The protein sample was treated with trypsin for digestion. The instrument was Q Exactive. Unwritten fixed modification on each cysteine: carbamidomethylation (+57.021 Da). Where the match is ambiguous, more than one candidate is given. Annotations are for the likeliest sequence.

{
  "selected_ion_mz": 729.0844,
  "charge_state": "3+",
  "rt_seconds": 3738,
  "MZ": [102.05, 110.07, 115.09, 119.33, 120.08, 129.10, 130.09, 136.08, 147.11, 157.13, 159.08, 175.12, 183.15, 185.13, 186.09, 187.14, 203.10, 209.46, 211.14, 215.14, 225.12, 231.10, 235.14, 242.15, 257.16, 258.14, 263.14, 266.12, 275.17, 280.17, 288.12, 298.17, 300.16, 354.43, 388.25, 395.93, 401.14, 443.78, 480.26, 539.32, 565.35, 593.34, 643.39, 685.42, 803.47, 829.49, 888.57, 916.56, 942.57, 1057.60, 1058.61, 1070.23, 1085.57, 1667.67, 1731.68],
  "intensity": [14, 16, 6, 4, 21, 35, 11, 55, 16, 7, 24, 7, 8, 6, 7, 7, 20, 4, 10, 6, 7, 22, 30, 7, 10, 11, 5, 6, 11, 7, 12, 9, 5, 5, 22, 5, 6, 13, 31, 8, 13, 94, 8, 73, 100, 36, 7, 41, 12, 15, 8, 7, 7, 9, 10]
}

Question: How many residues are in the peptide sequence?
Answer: Residue count: 21.

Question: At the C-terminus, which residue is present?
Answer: Lysine, i.e. K.

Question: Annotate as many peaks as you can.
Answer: 147.11 [y1], 275.17 [y2], 388.25 [y3], 685.42 [y6], 1085.57 [y10], 215.14 [b2], 480.26 [b5], 593.34 [b6], 803.47 [b8], 916.56 [b9], 129.10 [y1-H2O], 130.09 [y1-NH3], 257.16 [y2-H2O], 258.14 [y2-NH3], 187.14 [a2], 565.35 [a6], 888.57 [a9], 157.13 [internal LA-CO], 183.15 [internal IP-CO], 185.13 [internal LA], 186.09 [internal AN], 211.14 [internal IP], 242.15 [internal LQ], 266.12 [internal AHG], 280.17 [internal PSL-H2O], 298.17 [internal PSL], 401.14 [internal NGND], 539.32 [internal PSLLQ], 110.07 [Imm-H]

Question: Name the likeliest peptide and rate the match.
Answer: TLAHGIPLLLANGNDPSLLQK - 99%
Probably co-isolated: TGEIDLSVIQNIR (2+), giving 159.08 [b2], 175.12 [y1], 288.12 [b3], 643.39 [y5], 829.49 [y7], 1057.60 [y9]